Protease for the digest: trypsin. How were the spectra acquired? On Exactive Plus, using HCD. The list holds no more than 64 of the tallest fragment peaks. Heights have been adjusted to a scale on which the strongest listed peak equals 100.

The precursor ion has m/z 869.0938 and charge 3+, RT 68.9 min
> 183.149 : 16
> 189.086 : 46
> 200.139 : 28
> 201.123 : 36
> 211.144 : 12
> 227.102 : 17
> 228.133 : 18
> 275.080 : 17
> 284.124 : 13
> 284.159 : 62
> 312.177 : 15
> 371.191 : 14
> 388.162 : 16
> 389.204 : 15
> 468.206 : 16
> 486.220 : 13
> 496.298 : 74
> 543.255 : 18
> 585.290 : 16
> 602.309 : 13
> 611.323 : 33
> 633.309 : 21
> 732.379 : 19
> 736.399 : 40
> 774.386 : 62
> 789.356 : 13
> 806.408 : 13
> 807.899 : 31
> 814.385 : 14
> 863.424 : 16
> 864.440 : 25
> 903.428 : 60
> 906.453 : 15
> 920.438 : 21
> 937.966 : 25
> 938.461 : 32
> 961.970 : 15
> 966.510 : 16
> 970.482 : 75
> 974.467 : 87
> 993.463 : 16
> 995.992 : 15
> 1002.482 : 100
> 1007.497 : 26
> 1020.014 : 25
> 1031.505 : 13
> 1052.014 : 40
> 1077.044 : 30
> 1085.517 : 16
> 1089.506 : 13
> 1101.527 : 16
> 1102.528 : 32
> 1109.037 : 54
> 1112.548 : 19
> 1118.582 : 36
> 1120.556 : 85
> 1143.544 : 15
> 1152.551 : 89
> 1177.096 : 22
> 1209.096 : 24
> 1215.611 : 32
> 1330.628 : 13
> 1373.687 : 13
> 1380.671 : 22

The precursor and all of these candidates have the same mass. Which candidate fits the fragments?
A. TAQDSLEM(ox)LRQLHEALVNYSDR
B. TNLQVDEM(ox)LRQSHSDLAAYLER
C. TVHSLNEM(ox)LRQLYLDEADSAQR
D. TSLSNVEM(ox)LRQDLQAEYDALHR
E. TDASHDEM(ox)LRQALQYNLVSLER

D, TSLSNVEM(ox)LRQDLQAEYDALHR.

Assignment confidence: secure, 99%
Labelled peaks: 312.177 = y2, 496.298 = y4, 611.323 = y5, 774.386 = y6, 903.428 = y7, 974.467 = y8, 1102.528 = y9, 1215.611 = y10, 1330.628 = y11, 807.899 = y13^2+, 864.440 = y14^2+, 937.966 = y15^2+, 1002.482 = y16^2+, 1052.014 = y17^2+, 1109.037 = y18^2+, 1152.551 = y19^2+, 1209.096 = y20^2+, 189.086 = b2, 389.204 = b4, 602.309 = b6, 543.255 = y9-17^2+, 970.482 = y16-64^2+, 1020.014 = y17-64^2+, 1077.044 = y18-64^2+, 1120.556 = y19-64^2+, 1143.544 = y19-18^2+, 1177.096 = y20-64^2+, 284.159 = b3-18, 371.191 = b4-18, 486.220 = b5-17, 585.290 = b6-17, 863.424 = precursor-17^3+, 201.123 = SL internal, 938.461 = y15^2+ isotope